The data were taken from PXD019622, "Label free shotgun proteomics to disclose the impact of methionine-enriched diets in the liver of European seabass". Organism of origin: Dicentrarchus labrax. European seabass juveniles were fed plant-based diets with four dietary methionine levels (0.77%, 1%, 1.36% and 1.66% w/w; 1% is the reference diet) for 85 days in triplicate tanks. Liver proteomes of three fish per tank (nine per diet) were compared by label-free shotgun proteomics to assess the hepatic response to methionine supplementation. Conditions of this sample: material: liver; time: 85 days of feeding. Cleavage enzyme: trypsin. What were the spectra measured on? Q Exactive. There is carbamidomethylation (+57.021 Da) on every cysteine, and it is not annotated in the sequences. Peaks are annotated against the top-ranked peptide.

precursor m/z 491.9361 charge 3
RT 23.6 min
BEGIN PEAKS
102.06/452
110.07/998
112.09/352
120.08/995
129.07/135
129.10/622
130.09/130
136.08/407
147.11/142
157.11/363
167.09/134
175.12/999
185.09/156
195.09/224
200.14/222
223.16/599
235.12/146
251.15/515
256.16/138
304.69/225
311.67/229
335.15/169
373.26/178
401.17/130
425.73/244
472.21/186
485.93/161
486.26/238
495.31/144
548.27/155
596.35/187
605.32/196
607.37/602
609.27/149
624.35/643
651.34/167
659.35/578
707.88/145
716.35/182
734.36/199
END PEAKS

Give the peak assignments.
| m/z | ion |
|---|---|
| 175.12 | y1 |
| 311.67 | y4^2 |
| 425.73 | y6^2 |
| 659.35 | y10^2 |
| 495.31 | b4 |
| 624.35 | b5 |
| 157.11 | y1-H2O |
| 605.32 | y4-NH3 |
| 734.36 | y5-NH3 |
| 596.35 | a5 |
| 485.93 | precursor-H2O^3 |
| 486.26 | precursor-NH3^3 |
| 102.06 | imm. E |
| 112.09 | imm. R-NH3 |
| 136.08 | imm. Y |

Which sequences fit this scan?
RPLQEVEQYRR
Est. probability: 99%

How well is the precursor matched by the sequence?
The deviation from the calculated m/z of 491.9355 is +1.1 ppm.

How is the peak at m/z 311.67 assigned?
The peak at m/z 311.67 is y4^2: the last 4 residues (QYRR), charge 2+.

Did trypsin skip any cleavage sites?
The missed-cleavage count is 1, with no cut after R10.